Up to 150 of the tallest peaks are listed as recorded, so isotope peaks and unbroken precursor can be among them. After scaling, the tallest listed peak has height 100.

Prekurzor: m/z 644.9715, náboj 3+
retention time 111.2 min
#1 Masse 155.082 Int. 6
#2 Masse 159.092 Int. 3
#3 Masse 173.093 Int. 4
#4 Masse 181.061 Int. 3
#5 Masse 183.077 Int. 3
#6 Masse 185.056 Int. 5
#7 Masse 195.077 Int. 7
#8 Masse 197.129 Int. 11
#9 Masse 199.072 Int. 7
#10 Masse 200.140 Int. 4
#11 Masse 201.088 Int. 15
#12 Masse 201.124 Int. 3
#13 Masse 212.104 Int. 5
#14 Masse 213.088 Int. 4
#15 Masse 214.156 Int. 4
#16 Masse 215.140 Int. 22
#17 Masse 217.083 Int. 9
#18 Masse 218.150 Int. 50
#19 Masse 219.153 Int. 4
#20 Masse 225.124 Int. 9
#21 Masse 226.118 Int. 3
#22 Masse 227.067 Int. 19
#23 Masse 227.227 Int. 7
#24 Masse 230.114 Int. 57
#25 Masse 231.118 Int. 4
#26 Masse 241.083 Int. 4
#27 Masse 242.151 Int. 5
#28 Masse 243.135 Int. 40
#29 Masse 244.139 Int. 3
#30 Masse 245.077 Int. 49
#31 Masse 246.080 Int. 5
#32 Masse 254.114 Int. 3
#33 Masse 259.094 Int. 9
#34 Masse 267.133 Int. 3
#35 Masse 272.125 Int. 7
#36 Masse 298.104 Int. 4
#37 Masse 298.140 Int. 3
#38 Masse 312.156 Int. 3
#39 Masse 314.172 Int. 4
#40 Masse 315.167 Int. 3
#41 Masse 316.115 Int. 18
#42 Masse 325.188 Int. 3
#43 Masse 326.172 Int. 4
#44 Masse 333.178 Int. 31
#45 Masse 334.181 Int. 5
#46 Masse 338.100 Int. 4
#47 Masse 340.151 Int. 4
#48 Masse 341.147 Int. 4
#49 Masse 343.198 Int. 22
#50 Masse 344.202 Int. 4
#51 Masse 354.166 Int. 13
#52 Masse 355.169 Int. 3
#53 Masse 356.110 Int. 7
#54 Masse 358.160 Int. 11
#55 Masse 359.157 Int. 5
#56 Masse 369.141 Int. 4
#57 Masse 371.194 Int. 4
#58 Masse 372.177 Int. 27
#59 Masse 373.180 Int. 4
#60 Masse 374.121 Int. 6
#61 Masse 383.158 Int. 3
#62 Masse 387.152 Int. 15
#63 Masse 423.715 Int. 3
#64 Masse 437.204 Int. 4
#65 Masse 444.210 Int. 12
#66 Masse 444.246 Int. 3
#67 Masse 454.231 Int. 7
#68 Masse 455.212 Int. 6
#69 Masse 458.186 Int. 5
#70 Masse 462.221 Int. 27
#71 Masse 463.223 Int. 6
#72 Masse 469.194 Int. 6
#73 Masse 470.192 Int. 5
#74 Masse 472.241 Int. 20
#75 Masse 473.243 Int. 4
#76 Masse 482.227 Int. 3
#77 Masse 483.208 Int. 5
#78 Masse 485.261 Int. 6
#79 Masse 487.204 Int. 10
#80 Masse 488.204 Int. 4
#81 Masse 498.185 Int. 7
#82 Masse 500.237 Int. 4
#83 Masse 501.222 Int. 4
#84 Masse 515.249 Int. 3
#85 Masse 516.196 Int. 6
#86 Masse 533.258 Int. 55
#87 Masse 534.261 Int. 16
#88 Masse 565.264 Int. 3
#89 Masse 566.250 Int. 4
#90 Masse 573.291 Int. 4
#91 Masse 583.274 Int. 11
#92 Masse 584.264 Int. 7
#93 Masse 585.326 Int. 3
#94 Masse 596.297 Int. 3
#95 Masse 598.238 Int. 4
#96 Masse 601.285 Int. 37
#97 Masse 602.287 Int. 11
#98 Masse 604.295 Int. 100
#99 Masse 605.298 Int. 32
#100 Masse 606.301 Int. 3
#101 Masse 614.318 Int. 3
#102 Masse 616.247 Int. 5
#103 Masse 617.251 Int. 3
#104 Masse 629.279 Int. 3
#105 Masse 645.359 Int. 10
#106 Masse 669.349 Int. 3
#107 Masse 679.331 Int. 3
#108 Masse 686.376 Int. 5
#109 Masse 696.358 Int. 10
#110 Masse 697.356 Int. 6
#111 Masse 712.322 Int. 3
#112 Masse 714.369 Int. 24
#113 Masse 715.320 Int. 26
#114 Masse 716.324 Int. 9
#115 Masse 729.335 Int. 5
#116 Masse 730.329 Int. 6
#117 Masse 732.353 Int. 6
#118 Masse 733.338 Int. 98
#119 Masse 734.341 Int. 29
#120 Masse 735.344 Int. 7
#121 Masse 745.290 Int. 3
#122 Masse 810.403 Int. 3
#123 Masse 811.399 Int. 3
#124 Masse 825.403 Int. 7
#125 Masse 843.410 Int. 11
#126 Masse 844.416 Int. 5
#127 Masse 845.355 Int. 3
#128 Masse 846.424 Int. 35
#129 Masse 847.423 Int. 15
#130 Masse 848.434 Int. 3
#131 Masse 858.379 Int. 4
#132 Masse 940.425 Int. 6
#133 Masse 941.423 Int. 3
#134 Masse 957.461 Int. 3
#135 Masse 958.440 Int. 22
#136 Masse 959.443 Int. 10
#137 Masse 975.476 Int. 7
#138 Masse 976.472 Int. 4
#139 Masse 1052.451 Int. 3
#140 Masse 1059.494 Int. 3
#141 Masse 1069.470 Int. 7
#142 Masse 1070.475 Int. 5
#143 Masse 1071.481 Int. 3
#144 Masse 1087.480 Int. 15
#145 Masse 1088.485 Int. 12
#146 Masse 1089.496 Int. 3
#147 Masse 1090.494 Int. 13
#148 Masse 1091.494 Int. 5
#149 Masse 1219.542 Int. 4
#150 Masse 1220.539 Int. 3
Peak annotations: 218.150 y2, 333.178 y3, 462.221 y4, 533.258 y5, 267.133 y5^2, 604.295 y6, 733.338 y7, 846.424 y8, 423.715 y8^2, 1090.494 y10, 1219.542 y11, 230.114 b2, 343.198 b3, 472.241 b4, 601.285 b5, 714.369 b6, 843.410 b7, 958.440 b8, 1087.480 b9, 200.140 y2-18, 201.124 y2-17, 315.167 y3-18, 444.210 y4-18, 515.249 y5-18, 957.461 y9-18, 212.104 b2-18, 213.088 b2-17, 325.188 b3-18, 326.172 b3-17, 454.231 b4-18, 455.212 b4-17, 583.274 b5-18, 584.264 b5-17, 696.358 b6-18, 825.403 b7-18, 940.425 b8-18, 1069.470 b9-18, 444.246 a4, 573.291 a5, 686.376 a6, 1059.494 a9, 173.093 int(Q(+0.98)A-28), 201.088 int(Q(+0.98)A), 214.156 int(QL-28), 215.140 int(LE-28), 217.083 int(ED-28), 225.124 int(LE-18), 227.067 int(ED-18), 241.083 int(EE-18), 242.151 int(QL), 243.135 int(LE), 245.077 int(ED), 259.094 int(EE), 272.125 int(Q(+0.98)AA), 298.104 int(AED-18), 314.172 int(LQ(+0.98)A), 316.115 int(AED), 340.151 int(LED-18), 354.166 int(LEE-18), 356.110 int(EDE-18), 358.160 int(LED), 371.194 int(QLE), 372.177 int(LEE), 374.121 int(EDE), 387.152 int(AAED), 485.261 int(LEEL), 487.204 int(ELED), 500.237 int(QLEE), 501.222 int(EELE), 219.153 y2 isotope, 231.118 b2 isotope, 244.139 int(LE) isotope, 246.080 int(ED) isotope, 334.181 y3 isotope, 344.202 b3 isotope, 355.169 int(LEE-18) isotope, 373.180 int(LEE) isotope, 463.223 y4 isotope, 473.243 b4 isotope, 488.204 int(ELED) isotope, 534.261 y5 isotope, 602.287 b5 isotope, 605.298 y6 isotope, 606.301 y6 2nd isotope, 697.356 b6-18 isotope, 734.341 y7 isotope, 735.344 y7 2nd isotope, 844.416 b7 isotope, 847.423 y8 isotope, 848.434 y8 2nd isotope, 941.423 b8-18 isotope, 959.443 b8 isotope, 1070.475 b9-18 isotope, 1071.481 b9-18 2nd isotope, 1088.485 b9 isotope, 1089.496 b9 2nd isotope, 1091.494 y10 isotope, 1220.539 y11 isotope
Rank 1: TQLEELEDELQ(+0.98)AAEDAK
How sure: high, 99%
Other possibilities: n/a
PTMs: deamidation on Q11; Formula: C80H129N19O36; Theoretical neutral mass: 1931.8848 Da; Error: +4.1 ppm; Backbone bonds with an ion: 14 of 16; Species: Danio rerio; Observed mass: 1931.893 Da; Stretches of unproven order: T1-Q2, A16-K17

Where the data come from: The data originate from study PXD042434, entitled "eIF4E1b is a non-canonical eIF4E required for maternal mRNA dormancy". The biological source of the sample is Danio rerio. Anti-GFP agarose immunoprecipitation from oocyte or embryo lysates, on-bead tryptic digestion; nanoLC (PepMap C18, 120 min gradient) on Orbitrap Exploris 480 or Orbitrap Eclipse with FAIMS, data-dependent acquisition. Digestion: trypsin. Fragmentation was carried out by HCD.